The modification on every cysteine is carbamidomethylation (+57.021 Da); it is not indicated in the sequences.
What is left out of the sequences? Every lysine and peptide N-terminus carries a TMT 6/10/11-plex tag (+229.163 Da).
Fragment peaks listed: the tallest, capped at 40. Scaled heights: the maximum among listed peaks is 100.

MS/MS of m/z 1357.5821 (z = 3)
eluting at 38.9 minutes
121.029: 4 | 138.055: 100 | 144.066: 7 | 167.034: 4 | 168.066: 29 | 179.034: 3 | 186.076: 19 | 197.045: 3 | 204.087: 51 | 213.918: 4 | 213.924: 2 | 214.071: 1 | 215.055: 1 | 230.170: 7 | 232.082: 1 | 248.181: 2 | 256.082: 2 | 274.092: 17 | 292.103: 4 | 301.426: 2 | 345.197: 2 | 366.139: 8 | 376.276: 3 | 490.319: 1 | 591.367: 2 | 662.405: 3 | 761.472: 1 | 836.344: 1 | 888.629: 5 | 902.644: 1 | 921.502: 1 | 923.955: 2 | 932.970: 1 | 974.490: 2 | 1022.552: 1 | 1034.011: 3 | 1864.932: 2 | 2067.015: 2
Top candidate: unassigned
Measured neutral mass: 4069.724 Da

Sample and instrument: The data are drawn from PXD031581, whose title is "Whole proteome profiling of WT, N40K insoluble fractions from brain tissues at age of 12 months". Sampled organism(s): Mus musculus. Cleaved with trypsin. For these measurements the instrument was Q Exactive HF and fragmentation was done by HCD.